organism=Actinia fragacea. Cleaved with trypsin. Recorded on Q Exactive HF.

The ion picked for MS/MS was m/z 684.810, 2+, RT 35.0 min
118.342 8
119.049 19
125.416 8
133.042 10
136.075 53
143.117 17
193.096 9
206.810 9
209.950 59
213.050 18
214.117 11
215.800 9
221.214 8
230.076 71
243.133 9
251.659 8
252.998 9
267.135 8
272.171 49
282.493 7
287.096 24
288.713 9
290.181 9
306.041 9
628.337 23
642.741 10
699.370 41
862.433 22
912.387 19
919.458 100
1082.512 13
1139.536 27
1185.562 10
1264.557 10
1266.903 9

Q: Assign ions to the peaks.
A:
y2+ +PR: 272.171
y5+ +NIE: 628.337
y6+ +A: 699.370
y7+ +Y: 862.433
y8+ +G: 919.458
y9+ +Y: 1082.512
y10+ +G: 1139.536
b2+ +ND: 230.076
b3+ +G: 287.096
b2-NH3+: 213.050
internal IE: 243.133
imm. Y: 136.075

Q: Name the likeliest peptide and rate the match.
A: {"NDGYGYANIEPR": "99%"}